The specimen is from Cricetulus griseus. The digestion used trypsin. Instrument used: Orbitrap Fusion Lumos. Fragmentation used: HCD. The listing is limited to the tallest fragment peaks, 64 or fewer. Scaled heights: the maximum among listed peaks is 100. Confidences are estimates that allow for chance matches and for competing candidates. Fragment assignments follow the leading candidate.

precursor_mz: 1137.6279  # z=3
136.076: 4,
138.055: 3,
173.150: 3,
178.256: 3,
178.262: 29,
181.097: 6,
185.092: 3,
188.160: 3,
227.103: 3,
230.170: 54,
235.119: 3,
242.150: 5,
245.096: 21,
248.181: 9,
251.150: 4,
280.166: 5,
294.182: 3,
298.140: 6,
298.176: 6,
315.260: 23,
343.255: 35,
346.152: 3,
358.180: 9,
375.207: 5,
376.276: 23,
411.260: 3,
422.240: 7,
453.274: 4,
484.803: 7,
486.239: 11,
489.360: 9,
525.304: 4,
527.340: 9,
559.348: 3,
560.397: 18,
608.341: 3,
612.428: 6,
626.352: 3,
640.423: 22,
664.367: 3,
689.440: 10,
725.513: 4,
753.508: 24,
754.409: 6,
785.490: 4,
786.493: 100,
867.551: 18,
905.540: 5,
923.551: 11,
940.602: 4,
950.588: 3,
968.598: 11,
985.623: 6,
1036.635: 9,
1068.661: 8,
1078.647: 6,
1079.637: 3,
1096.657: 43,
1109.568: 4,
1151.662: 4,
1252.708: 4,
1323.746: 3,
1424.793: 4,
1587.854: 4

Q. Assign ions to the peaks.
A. immonium Y (136.08), PS internal (185.09), PE internal (227.10), intact tag (230.17), HP internal (235.12), LQ internal (242.15), PM(ox) internal (245.10), LH internal (251.15), PSL-H2O internal (280.17), PEA internal (298.14), PSL internal (298.18), a1 (315.26), b1 (343.26), PM(ox)L internal (358.18), y1 (376.28), PSLL internal (411.26), y6-H2O^2 (453.27), QPM(ox)L internal (486.24), y2 (489.36), PSLLN internal (525.30), b3 (527.34), y3 (560.40), a4 (612.43), PSLLNT internal (626.35), b4 (640.42), y4 (689.44), a5 (725.51), b5 (753.51), y5 (786.49), b6 (867.55), y6-H2O (905.54), y6 (923.55), a7 (940.60), b7-H2O (950.59), b7 (968.60), y7 (1036.64), a8 (1068.66), b8-H2O (1078.65), b8-NH3 (1079.64), b8 (1096.66), y8 (1151.66), y9 (1252.71), y10 (1323.75), y11 (1424.79), y12 (1587.85)

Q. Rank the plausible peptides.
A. (tmt)-IPSLLNTQPM(ox)LQLEYTATDLHPEALK(tmt)
Probability: 0.99